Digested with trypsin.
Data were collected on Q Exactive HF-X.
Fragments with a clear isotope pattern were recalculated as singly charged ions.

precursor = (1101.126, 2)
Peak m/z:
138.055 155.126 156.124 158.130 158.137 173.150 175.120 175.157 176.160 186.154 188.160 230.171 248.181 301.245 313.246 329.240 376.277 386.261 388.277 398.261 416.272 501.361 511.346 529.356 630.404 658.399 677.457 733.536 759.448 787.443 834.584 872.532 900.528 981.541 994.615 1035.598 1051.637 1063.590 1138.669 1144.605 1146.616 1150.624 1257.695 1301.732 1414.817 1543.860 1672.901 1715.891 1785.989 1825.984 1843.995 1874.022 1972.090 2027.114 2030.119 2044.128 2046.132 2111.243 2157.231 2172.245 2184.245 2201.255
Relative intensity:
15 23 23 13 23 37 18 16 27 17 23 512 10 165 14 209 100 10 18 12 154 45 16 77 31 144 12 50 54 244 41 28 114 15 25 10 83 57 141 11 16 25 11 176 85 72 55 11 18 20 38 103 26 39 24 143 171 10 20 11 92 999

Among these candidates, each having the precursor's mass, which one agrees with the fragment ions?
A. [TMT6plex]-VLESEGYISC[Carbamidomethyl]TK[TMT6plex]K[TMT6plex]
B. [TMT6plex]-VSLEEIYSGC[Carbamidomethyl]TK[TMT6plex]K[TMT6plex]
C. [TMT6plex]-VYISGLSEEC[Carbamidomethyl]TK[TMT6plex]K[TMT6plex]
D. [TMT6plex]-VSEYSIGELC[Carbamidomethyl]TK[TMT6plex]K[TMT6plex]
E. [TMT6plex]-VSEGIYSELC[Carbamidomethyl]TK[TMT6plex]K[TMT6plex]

Final answer: B, [TMT6plex]-VSLEEIYSGC[Carbamidomethyl]TK[TMT6plex]K[TMT6plex]. Matches among the b and y ions: 10 for A, 20 for B, 6 for C, 8 for D and 8 for E.

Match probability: 99%
Annotation:
2201.255 → precursor
230.171 → cleaved tag
787.443 → b5
329.240 → b1
1301.732 → y7
301.245 → a1
416.272 → b2
658.399 → b4
1138.669 → y6
900.528 → b6
376.277 → y1
1414.817 → y8
1051.637 → y5
529.356 → b3
1543.860 → y9
1063.590 → b7
1672.901 → y10
759.448 → a5
733.536 → y2
501.361 → a3
834.584 → y3
630.404 → a4
872.532 → a6
1150.624 → b8
994.615 → y4
1825.984 → b12
1785.989 → y11
388.277 → a2
511.346 → b3-H2O
398.261 → b2-H2O
1035.598 → a7